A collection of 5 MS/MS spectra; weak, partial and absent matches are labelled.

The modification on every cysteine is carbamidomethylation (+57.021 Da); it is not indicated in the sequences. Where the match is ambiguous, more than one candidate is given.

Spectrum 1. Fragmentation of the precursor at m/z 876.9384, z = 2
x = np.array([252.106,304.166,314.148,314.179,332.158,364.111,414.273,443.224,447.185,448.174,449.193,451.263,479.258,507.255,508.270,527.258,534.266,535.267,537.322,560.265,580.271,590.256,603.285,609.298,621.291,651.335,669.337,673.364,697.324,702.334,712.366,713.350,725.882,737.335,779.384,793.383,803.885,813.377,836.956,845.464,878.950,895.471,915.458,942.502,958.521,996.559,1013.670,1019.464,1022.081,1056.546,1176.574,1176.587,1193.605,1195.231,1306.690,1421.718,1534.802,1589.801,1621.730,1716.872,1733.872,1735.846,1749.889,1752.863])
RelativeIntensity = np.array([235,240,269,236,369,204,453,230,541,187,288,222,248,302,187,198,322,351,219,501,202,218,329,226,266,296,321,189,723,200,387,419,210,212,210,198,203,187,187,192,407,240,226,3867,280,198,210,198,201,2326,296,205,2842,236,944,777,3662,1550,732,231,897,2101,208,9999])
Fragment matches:
* 304.166 = a2
* 314.148 = b2-H2O
* 332.158 = b2
* 447.185 = b3
* 673.364 = y6
* 942.502 = y9
* 1056.546 = y10
* 1176.574 = y11-NH3
* 1193.605 = y11
* 1306.690 = y12
* 1421.718 = y13
* 1534.802 = y14
* 1752.863 = p
Best match: W(diox)IDIHNPATNEVVGR 90%
Chemical formula: C76H117N23O25
Calculated mass: 1751.8591 Da
Bonds covered: 7 of 14

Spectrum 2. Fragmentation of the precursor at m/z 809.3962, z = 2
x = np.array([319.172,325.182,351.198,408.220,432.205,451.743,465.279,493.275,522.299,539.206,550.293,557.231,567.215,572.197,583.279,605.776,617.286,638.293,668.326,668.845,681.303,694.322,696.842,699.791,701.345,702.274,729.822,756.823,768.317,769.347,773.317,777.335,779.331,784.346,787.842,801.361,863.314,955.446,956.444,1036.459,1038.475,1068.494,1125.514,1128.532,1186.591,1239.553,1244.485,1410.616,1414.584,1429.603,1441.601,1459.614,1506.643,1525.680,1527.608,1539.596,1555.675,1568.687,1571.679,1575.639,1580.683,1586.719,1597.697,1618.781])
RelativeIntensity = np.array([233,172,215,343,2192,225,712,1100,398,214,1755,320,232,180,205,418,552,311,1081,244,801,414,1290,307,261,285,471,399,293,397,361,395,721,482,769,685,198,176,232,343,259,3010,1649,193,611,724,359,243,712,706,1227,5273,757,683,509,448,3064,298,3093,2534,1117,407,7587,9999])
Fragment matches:
* 432.205 = y4
* 465.279 = a6
* 493.275 = b6
* 522.299 = a7
* 550.293 = b7
* 617.286 = y6
* 668.326 = y14++
* 696.842 = y15++
* 784.346 = y8-NH3
* 801.361 = y8
* 955.446 = y10
* 1068.494 = y11
* 1125.514 = y12
* 1186.591 = b14
Best match: GPAGPIGP(ox)PGP(ox)AGQP(ox)GDK 20%; or GPAGPIGPP(ox)GP(ox)AGQP(ox)GDK 15%; or GPAGPIGP(ox)P(ox)GPAGQP(ox)GDK 5%

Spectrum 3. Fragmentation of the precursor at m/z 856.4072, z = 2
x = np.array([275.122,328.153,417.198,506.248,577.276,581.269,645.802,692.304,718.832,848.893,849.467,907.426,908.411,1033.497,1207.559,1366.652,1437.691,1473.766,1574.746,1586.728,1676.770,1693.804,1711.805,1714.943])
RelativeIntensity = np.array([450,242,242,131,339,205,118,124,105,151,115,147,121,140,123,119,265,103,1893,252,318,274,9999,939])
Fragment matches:
* 275.122 = b2
* 328.153 = b3-H2O
* 417.198 = b4
* 506.248 = y4
* 577.276 = y5
* 645.802 = b12-NH3++
* 692.304 = y6
* 718.832 = b13++
* 907.426 = b8
* 1033.497 = y9
* 1366.652 = y12
* 1437.691 = y13
* 1574.746 = y14
* 1711.805 = p
Best match: HHAAYVNNLN(deam)ATEEK 85%; or HHAAYVNN(deam)LNATEEK 5%
Chemical formula: C73H110N22O26
Calculated mass: 1710.7962 Da
Bonds covered: 10 of 14

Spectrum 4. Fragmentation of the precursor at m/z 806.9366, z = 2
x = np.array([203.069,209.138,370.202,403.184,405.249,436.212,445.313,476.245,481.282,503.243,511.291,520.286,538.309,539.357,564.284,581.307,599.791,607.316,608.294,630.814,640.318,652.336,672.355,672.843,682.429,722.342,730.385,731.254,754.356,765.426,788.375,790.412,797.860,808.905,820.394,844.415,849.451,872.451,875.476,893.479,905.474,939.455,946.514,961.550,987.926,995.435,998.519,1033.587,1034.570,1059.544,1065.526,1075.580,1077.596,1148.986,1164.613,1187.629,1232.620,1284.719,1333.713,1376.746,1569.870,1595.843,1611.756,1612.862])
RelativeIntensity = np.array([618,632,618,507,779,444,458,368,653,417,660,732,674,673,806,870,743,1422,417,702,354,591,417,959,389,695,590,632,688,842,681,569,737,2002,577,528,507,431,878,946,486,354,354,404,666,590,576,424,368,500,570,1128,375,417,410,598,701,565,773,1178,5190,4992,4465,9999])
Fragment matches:
* 209.138 = a2
* 405.249 = y3
* 503.243 = y4-NH3
* 520.286 = b5-H2O
* 538.309 = b5
* 607.316 = y5
* 652.336 = b6
* 765.426 = b7
* 875.476 = b8-H2O
* 893.479 = b8
* 961.550 = y8
* 1075.580 = y9
* 1376.746 = y12
Best match: HVSTLNIQLSDSK(carb)K 60%; or HVSTLNIQLSDSKK(carb) 30%

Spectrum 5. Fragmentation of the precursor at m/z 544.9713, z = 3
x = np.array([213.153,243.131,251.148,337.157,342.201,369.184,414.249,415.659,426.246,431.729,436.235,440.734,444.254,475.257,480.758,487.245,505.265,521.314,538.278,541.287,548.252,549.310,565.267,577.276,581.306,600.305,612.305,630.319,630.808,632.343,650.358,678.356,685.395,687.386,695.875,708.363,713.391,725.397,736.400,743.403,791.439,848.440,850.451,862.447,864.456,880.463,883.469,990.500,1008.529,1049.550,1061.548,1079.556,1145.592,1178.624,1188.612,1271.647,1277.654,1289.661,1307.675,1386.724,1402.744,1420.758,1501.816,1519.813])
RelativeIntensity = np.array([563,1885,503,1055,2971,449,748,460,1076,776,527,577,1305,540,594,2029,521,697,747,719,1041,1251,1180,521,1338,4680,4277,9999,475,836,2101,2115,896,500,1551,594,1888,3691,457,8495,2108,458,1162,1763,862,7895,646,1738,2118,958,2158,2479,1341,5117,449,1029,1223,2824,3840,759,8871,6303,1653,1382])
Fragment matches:
* 243.131 = internal-LE
* 251.148 = internal-HL
* 342.201 = internal-VLE
* 426.246 = y4-H2O
* 431.729 = y8-H2O++
* 440.734 = y8++
* 444.254 = y4
* 581.306 = y11-NH3++
* 612.305 = y6-H2O
* 630.319 = y6
* 725.397 = y7-H2O
* 743.403 = y7
* 862.447 = y8-H2O
* 880.463 = y8
* 1008.529 = y9
* 1061.548 = y10-H2O
* 1079.556 = y10
* 1178.624 = y11
* 1289.661 = y12-H2O
* 1307.675 = y12
* 1402.744 = y13-H2O
* 1420.758 = y13
* 1501.816 = y14-H2O
* 1519.813 = y14
Best match: LVLEVAQHLGEST(-h2o)VR 50%; or LVLEVAQHLGES(-h2o)TVR 35%

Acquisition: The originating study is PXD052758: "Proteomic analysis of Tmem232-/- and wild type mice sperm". Organism(s): Mus musculus. The enzyme used for digestion was trypsin. The data come from timsTOF Pro. Multiply charged fragments may be listed at their singly charged m/z, since the data were charge-deconvoluted.